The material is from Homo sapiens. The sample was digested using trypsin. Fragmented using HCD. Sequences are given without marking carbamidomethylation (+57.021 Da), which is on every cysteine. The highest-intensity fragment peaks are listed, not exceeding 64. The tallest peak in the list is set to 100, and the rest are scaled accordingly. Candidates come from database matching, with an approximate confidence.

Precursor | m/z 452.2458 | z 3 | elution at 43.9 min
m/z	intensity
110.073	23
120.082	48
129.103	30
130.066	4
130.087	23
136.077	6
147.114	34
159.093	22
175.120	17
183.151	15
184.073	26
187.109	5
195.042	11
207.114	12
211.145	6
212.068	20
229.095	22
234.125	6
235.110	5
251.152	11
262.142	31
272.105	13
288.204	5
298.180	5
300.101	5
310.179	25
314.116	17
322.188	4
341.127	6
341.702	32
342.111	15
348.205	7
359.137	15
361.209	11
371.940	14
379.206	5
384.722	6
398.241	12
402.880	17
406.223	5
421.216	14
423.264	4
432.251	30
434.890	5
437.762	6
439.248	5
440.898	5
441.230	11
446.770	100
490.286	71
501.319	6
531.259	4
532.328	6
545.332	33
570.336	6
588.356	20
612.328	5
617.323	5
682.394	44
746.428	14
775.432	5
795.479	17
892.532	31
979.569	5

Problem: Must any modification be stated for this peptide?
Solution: No reportable modification.

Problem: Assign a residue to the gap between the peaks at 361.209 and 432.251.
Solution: The gap amounts to 71.042; the matching residue is alanine (A) at residue mass 71.037.

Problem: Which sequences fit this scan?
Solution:
1. NNFSPLHLAVDK (confidence 99%)

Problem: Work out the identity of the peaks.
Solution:
446.770 → y8^2
490.286 → y9^2
120.082 → imm(F)
682.394 → y6
147.114 → y1
545.332 → y5
341.702 → y6^2
262.142 → y2
892.532 → y8
432.251 → y4
129.103 → y1-H2O
130.087 → y1-NH3
110.073 → imm(H)
229.095 → b2
212.068 → b2-NH3
795.479 → y7
183.151 → int(PL-CO)
359.137 → b3-NH3
398.241 → y7^2
207.114 → int(FS-CO)
251.152 → int(LH)
361.209 → y3
348.205 → int(PLH)
532.328 → int(PLHLA)
437.762 → y8-H2O^2
211.145 → int(PL)
298.180 → int(SPL)
612.328 → y11-NH3^2
979.569 → y9
235.110 → int(FS)
322.188 → int(HLA)

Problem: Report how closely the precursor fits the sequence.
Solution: The expected m/z is 452.2420, making the error +8.5 ppm.